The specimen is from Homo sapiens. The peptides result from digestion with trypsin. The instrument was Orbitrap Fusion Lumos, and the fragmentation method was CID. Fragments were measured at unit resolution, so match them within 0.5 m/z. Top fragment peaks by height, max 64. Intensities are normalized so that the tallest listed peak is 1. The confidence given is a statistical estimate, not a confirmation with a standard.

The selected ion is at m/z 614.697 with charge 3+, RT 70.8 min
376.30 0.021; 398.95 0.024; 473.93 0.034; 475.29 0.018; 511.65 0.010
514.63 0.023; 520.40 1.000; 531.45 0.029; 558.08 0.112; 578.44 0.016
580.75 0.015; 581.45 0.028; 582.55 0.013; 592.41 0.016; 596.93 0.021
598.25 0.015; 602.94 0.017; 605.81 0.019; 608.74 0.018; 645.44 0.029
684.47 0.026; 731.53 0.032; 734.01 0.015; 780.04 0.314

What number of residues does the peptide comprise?
13 residues in total.

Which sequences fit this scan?
LGLPGDEVDNK[TMT6plex]VK[TMT6plex]
How sure: 99%

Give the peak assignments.
376.30 (y1+), 473.93 (y4++), 520.40 (y10+++), 531.45 (y5++), 558.08 (y11+++), 645.44 (y7++), 684.47 (b11++), 731.53 (y9++), 780.04 (y10++)

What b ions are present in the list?
b11.

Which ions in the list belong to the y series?
y1, y4, y5, y7, y9, y10 and y11.

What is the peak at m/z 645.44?
For m/z 645.44, the assignment is y7++: the last 7 residues (EVDNKVK), charge 2+.

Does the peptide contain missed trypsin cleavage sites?
Missed after K11; count 1.